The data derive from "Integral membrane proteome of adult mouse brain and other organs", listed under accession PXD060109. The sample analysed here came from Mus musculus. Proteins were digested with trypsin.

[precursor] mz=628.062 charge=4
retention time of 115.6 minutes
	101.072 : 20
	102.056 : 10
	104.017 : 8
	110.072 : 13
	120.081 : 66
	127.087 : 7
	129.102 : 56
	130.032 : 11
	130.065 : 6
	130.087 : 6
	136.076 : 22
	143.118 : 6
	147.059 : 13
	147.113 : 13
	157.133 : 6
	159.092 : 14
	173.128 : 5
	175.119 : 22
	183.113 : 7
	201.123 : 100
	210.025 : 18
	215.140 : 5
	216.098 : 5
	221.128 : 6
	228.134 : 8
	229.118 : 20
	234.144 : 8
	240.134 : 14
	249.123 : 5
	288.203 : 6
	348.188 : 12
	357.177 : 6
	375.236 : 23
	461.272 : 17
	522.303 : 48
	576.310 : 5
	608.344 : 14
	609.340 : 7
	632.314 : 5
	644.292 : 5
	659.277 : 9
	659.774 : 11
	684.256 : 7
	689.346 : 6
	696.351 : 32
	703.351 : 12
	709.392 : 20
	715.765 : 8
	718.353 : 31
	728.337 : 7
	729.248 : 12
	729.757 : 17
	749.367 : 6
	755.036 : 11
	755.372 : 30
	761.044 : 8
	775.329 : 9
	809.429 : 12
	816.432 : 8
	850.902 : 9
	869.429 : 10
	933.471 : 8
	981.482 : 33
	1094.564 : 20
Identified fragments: 175.119 [y1], 288.203 [y2], 375.236 [y3], 522.303 [y4], 696.351 [y5], 809.429 [y6], 981.482 [y8], 1094.564 [y9], 869.429 [y14^2+], 933.471 [y15^2+], 689.346 [y17^3+], 718.353 [y18^3+], 761.044 [y19^3+], 229.118 [b2], 357.177 [b3], 644.292 [b6], 850.902 [b15^2+], 201.123 [a2], 216.098 [int. QS], 101.072 [Q immonium], 102.056 [E immonium], 120.081 [F immonium]
Peptide: DLQSAEKEEQEKLGDIC(pam)FSLR
Assignment confidence: fairly high, 90%
PTMs: propionamide on C17
Chemical formula: C106H173N29O39S
Monoisotopic mass: 2508.2166 Da
Bond coverage: 13 of 20
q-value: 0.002
Protein match: Synaptotagmin-1 (Syt1, P46096)
Position in protein: 261-281
Organism: Mus musculus
Stretches of unproven order: D1-L2, A5-E6, E8-K12, G14-D15